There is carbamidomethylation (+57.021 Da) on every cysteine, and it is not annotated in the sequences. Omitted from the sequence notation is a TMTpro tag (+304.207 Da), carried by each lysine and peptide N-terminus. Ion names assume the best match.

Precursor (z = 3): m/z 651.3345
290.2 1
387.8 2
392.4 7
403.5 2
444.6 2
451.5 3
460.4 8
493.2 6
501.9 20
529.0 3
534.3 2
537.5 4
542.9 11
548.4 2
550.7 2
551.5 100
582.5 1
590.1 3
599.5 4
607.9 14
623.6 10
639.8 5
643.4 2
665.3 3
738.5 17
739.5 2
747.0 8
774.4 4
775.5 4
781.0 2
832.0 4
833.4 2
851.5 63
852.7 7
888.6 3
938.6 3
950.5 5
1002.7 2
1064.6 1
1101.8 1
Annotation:
- 460.4: y4
- 623.6: y5
- 738.5: y6
- 851.5: y7
- 950.5: y8
- 1064.6: y9
- 590.1: y10^2
- 392.4: b1
- 774.4: b5
- 888.6: b6
- 1002.7: b7
- 501.9: b7^2
- 1101.8: b8
- 551.5: b8^2
- 607.9: b9^2
- 665.3: b10^2
- 747.0: b11^2
- 832.0: b13^2
- 739.5: y6 M+1
Candidates:
1. SPPGMNNVLDYGLDR [0.99]
Molecular formula: C78[13C]7H135N21[15N]2O27S
Monoisotopic mass: 1950.9794 Da
Mass error: +1.2 ppm
Bonds covered: 9 of 14
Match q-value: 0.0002
Measured neutral mass: 1950.982 Da
Stretches of unproven order: P2-M5, G12-L13, D14-R15

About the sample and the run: The sample material stems from Mus musculus. Experimental condition: material: retina; mixed conditions: nine mouse strains at 4, 12 and 18 months, both sexes, plus pooled carrier channel. The proteins underwent trypsin digestion. Precursors were fragmented using CID; instrument: Orbitrap Eclipse. Fragment masses are of low resolution, good to about 0.5 m/z.